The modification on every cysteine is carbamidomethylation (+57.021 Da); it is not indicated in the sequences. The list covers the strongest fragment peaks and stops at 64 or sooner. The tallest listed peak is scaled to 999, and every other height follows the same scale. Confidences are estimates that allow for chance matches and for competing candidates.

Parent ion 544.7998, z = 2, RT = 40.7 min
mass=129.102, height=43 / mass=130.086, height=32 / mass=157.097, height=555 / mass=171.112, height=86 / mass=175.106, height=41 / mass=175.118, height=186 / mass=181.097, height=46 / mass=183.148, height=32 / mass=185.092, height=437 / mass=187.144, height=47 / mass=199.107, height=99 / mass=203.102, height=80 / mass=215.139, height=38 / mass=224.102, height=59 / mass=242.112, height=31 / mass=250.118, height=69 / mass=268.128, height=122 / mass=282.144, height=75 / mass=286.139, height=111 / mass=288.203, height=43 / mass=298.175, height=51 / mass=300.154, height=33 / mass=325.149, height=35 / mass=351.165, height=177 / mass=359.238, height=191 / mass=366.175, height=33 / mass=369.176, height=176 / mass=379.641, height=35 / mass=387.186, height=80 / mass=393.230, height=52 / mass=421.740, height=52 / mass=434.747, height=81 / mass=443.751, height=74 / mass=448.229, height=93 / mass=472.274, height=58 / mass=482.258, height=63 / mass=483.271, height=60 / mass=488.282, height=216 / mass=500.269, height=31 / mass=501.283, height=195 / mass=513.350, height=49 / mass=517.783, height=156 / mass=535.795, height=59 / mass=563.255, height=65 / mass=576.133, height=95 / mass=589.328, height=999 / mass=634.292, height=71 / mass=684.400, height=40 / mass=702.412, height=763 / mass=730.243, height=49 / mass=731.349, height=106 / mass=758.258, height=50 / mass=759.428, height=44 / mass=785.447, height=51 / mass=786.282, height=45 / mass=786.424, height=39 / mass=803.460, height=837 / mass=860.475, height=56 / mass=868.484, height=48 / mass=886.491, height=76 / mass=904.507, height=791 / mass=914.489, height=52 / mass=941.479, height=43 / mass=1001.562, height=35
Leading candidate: SPTTLTEALR 99%
Molecular formula: C46H81N13O17
Monoisotopic mass: 1087.5873 Da
Mass error: -2.1 ppm
Organism: Homo sapiens
Precursor neutral mass: 1087.585 Da
Order not shown by the fragments: none
Peak identities:
* 157.097 = a2
* 171.112 = internal-PT-CO
* 175.106 = internal-TT-CO
* 175.118 = y1
* 181.097 = internal-PT-H2O
* 185.092 = b2
* 187.144 = internal-TL-CO
* 199.107 = internal-PT
* 203.102 = internal-TT
* 215.139 = internal-TL
* 268.128 = b3-H2O
* 282.144 = internal-PTT-H2O
* 286.139 = b3
* 288.203 = y2
* 300.154 = internal-PTT
* 359.238 = y3
* 369.176 = b4-H2O
* 387.186 = b4
* 393.230 = y7-H2O++
* 443.751 = y8-H2O++
* 472.274 = a5
* 482.258 = b5-H2O
* 488.282 = y4
* 500.269 = b5
* 501.283 = y9++
* 535.795 = precursor-H2O++
* 589.328 = y5
* 684.400 = y6-H2O
* 702.412 = y6
* 785.447 = y7-H2O
* 803.460 = y7
* 886.491 = y8-H2O
* 904.507 = y8
* 1001.562 = y9

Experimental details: Species: Homo sapiens. Fragmentation was carried out by HCD.